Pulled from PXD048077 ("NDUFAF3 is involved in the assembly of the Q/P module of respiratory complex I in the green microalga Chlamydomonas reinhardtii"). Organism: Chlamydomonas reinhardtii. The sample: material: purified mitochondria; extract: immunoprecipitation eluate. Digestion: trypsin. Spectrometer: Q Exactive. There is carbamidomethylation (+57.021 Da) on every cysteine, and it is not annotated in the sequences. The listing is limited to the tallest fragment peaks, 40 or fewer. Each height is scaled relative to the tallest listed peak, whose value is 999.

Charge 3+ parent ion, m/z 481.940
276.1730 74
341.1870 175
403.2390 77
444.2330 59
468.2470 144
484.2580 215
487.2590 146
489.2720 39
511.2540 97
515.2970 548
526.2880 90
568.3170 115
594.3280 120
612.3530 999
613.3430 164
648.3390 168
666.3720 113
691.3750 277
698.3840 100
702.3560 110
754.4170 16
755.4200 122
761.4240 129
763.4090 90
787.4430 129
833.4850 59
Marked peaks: y_5 (515.30), y_6 (612.35), y_8 (754.42), b_2 (276.17), b_7 (761.42), internal AAPT (341.19)
Leading candidate: FKELTAAAPTAPAR, 0.90
PTMs: none | Matched intensity: 44% | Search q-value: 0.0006 | Order not fixed by the main ion series: F1-K2, E3-A6, T10-R14